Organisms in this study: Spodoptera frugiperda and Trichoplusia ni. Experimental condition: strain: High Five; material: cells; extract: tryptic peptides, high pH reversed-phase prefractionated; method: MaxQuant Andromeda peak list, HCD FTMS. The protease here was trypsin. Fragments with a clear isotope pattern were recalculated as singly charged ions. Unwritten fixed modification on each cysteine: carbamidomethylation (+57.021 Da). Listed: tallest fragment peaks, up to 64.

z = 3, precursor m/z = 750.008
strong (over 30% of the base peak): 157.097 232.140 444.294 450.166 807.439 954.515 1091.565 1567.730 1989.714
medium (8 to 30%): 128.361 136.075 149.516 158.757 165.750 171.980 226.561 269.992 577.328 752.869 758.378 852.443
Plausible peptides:
- [Gln->pyro-Glu]-QGPSDNVM[Oxidation]NNTHFTFDLVGR: highly likely, 90%
PTMs: cyclisation to pyroglutamate on the N-terminus and oxidation on M8
Source protein: Saccharopine dehydrogenase-like oxidoreductase (LOC113496382, A0A7E5VSQ4)
Species: Trichoplusia ni
Neutral mass: 2247.002 Da
Order taken from the database: Q1-V7, M8-T11, T14-D16, L17-V18, G19-R20
Peaks accounted for: 232.140 [y2], 444.294 [y4], 807.439 [y7], 954.515 [y8], 1091.565 [y9], 1567.730 [y13], 450.166 [b5-H2O], 157.097 [internal VG]